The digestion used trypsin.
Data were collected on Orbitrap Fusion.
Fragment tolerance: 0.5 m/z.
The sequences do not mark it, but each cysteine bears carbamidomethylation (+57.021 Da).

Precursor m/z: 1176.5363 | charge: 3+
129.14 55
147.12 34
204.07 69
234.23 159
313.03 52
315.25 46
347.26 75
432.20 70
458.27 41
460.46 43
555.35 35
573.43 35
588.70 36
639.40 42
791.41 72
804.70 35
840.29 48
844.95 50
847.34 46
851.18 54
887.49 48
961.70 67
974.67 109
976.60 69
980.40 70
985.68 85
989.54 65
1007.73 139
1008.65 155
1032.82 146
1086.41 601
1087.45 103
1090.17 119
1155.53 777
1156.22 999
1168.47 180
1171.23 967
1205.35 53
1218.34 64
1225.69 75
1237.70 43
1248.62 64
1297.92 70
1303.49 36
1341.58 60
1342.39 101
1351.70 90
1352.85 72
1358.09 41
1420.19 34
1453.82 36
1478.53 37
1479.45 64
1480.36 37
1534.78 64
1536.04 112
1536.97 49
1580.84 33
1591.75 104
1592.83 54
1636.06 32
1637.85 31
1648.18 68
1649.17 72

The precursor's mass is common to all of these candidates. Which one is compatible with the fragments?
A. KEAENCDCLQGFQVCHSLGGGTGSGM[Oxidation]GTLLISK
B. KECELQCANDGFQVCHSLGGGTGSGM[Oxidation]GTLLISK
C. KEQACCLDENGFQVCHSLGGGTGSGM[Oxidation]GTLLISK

It's A: KEAENCDCLQGFQVCHSLGGGTGSGM[Oxidation]GTLLISK. b and y ions matched in the spectrum: 23 for A, 18 for B and 19 for C.

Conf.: confident, 99%
Annotated peaks:
- y1-H2O, 129.14
- y1, 147.12
- y2, 234.23
- y3, 347.26
- b4, 458.27
- y4, 460.46
- y5, 573.43
- y18++, 844.95
- b7, 847.34
- y20++, 974.67
- b17++, 1032.82
- y13, 1237.70
- b10, 1248.62
- y15, 1351.70
- y15 M+1, 1352.85
- y29++, 1536.04
- b13, 1580.84
- y31++, 1636.06